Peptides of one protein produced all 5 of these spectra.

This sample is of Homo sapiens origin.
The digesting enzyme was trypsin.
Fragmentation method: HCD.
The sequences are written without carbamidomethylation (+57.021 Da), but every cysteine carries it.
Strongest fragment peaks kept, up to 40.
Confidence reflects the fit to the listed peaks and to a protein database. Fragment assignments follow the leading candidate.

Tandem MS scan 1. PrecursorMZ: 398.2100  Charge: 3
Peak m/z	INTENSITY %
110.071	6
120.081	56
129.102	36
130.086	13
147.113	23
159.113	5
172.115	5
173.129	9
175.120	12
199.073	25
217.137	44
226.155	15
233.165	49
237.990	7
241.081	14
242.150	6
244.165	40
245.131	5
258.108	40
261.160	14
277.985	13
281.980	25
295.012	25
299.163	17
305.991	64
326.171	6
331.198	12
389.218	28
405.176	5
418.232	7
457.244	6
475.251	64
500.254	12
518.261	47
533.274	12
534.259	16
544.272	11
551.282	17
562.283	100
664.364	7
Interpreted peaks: 120.081 F immonium | 129.102 y1-H2O | 130.086 y1-NH3 | 147.113 y1 | 226.155 y2-H2O | 233.165 a2 | 242.150 internal IQ | 244.165 y2 | 258.108 internal QE | 261.160 b2 | 331.198 y3 | 389.218 b3 | 418.232 y4 | 457.244 y5-H2O | 475.251 y5 | 500.254 b4-H2O | 518.261 b4 | 544.272 y6-H2O | 562.283 y6
Proposed sequence: FIQELSGSSPK (prob. 0.99)

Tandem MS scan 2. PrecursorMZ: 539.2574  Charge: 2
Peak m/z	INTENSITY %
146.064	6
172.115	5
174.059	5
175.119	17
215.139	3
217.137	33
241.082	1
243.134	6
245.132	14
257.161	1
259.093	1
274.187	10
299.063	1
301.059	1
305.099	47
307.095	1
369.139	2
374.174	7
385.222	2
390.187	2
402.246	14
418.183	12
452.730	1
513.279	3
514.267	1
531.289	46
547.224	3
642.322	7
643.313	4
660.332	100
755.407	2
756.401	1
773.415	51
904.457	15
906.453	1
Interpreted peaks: 146.064 a1 | 174.059 b1 | 175.119 y1 | 215.139 internal LE-CO | 217.137 internal ML-CO | 241.082 internal EE-H2O | 243.134 internal LE | 245.132 internal ML | 257.161 y2-NH3 | 259.093 internal EE | 274.187 y2 | 305.099 b2 | 374.174 internal MLE | 385.222 y3-NH3 | 390.187 a3 | 402.246 y3 | 418.183 b3 | 452.730 y7(2+) | 513.279 y4-H2O | 514.267 y4-NH3 | 531.289 y4 | 547.224 b4 | 642.322 y5-H2O | 660.332 y5 | 755.407 y6-H2O | 773.415 y6 | 904.457 y7
Proposed sequence: [Acetyl]-MMLEEQVR (prob. 0.99)

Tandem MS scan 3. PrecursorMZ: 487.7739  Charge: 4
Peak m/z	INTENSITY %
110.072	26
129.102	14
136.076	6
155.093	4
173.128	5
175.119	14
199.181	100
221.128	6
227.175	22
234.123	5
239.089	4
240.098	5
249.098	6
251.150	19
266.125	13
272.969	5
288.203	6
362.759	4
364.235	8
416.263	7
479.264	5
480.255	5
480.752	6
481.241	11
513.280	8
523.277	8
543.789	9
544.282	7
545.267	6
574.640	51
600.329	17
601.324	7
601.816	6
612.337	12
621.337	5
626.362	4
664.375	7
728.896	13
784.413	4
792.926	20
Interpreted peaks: 110.072 H immonium | 175.119 y1 | 199.181 a2 | 227.175 b2 | 251.150 internal LH | 266.125 internal HQ | 288.203 y2 | 364.235 b3 | 416.263 y3 | 479.264 y7(2+) | 543.789 y8(2+) | 574.640 y13(3+) | 600.329 y9(2+) | 612.337 y14(3+) | 621.337 b5 | 664.375 y10(2+) | 728.896 y11(2+) | 784.413 y12-NH3(2+) | 792.926 y12(2+)
Proposed sequence: LLHQEKLEREQQQLR (prob. 0.99)

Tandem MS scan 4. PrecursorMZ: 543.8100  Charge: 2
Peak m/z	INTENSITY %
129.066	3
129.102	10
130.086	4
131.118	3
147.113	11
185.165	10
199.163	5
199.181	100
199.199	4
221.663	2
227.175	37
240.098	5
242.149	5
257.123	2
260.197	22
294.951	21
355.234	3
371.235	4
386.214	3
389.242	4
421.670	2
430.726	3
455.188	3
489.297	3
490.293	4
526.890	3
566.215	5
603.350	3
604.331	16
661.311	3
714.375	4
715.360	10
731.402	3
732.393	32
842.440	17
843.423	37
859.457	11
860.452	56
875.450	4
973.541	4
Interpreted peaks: 129.102 y1-H2O | 130.086 y1-NH3 | 147.113 y1 | 199.181 a2 | 227.175 b2 | 242.149 internal LQ | 257.123 internal QQ | 260.197 y2 | 355.234 b3 | 389.242 y3 | 430.726 y7(2+) | 490.293 y4 | 604.331 y5 | 714.375 y6-H2O | 715.360 y6-NH3 | 732.393 y6 | 842.440 y7-H2O | 843.423 y7-NH3 | 860.452 y7 | 973.541 y8
Proposed sequence: LLQQNTQ[Deamidated]LK (prob. 0.90); alternatively LLQQN[Deamidated]TQLK (prob. 0.05)
Localization is not certain.

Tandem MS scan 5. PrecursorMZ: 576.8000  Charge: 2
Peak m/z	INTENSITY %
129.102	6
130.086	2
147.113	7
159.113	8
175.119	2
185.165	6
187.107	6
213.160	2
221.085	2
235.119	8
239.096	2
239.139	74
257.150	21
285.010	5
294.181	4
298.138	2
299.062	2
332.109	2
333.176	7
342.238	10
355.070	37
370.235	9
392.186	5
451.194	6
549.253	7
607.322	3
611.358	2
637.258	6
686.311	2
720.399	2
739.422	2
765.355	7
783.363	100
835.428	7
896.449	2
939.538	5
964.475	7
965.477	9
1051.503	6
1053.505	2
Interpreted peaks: 129.102 y1-H2O | 130.086 y1-NH3 | 147.113 y1 | 235.119 internal PH | 239.139 b2-H2O | 257.150 b2 | 333.176 y3 | 342.238 a3 | 370.235 b3 | 392.186 y7(2+) | 451.194 internal PHTD | 549.253 y5 | 637.258 internal PHTDGE | 686.311 y6 | 765.355 y7-H2O | 783.363 y7 | 896.449 y8
Proposed sequence: [Acetyl]-TLIPHTDGEK (prob. 0.99)

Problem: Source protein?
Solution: Transcription factor AP-4 (TFAP4, Q01664).

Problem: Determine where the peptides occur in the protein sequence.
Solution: TLIPHTDGEK (73-82), LLQQNTQLK (106-114), FIQELSGSSPK (116-126), MMLEEQVR (170-177), LLHQEKLEREQQQLR (206-220).

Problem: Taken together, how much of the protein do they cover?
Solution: 16% of the sequence (53 out of 338 residues).